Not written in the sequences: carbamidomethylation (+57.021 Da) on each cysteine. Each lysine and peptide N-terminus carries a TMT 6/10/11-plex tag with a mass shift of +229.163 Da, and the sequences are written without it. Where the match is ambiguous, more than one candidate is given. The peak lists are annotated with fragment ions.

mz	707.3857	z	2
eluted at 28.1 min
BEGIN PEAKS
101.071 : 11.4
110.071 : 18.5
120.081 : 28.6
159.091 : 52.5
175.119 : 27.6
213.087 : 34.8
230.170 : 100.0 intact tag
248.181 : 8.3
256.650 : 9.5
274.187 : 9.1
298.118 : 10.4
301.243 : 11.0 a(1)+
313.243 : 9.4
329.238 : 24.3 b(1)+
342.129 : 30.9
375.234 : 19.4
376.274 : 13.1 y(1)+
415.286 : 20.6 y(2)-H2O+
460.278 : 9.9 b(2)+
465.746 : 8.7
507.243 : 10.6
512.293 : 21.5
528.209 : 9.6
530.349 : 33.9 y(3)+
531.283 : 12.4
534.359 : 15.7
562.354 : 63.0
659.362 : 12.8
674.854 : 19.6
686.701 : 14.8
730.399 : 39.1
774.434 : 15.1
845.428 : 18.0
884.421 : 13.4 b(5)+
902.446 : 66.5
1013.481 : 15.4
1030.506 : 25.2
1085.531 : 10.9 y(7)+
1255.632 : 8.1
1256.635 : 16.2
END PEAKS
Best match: VMCTYPGK - 90%
Modifications: only the fixed ones; Calculated mass: 1412.7562 Da; Precursor mass error: +0.5 ppm; Intensity explained: 26%; Bonds covered: 4 of 7; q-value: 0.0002; Protein match: GAK system XXXCH domain-containing protein (DQK91_12515, A0A6P1ZH89); Species: Oceanidesulfovibrio marinus; Order taken from the database: C3-Y5, P6-G7

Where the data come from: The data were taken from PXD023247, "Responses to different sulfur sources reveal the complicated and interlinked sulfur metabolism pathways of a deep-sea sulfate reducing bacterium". Sample: Oceanidesulfovibrio marinus. The digestion used trypsin. Spectra were acquired by HCD fragmentation; the instrument was Q Exactive Plus.